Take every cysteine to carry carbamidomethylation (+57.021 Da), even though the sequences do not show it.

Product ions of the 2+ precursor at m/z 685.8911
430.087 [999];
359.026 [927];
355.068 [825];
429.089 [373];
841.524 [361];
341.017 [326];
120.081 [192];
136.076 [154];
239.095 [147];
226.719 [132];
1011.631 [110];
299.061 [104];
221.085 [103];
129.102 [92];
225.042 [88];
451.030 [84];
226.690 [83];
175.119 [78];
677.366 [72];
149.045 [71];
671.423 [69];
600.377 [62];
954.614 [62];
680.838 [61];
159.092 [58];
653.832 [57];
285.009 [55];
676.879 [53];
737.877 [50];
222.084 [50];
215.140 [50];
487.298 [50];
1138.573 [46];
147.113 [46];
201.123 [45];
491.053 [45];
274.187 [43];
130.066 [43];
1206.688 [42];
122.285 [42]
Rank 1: SGNTGIGLALAAAVR
Confidence: confident
Other candidates: nothing close
Modified residues: none; Formula: C58H103N19O19; Calculated monoisotopic mass: 1369.7678 Da; Precursor error: -0.1 ppm; Bonds covered: 8 of 14; Source protein: Cystathionine beta-synthase (CBS, P35520); Protein positions: 147-161; Species: Homo sapiens; Precursor neutral mass: 1369.768 Da; Termini: one end was not made by the enzyme; Order taken from the database: S1-T4, G7-L8
Explained peaks: {"175.119": "y1+", "274.187": "y2+", "487.298": "y5+", "600.377": "y6+", "671.423": "y7+", "841.524": "y9+", "954.614": "y10+", "1011.631": "y11+", "676.879": "p-H2O++"}

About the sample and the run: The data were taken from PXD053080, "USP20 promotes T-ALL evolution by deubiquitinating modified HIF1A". Origin (species): Homo sapiens. Experimental condition: material: cell lysate immunoprecipitate; genotype: USP20-Flag overexpression; treatment: control IgG pull-down. Enzymatic digestion was performed using trypsin. The spectra were recorded on Orbitrap Exploris 480. Processing: isotope clusters collapsed and converted to charge 1; other peaks left as measured.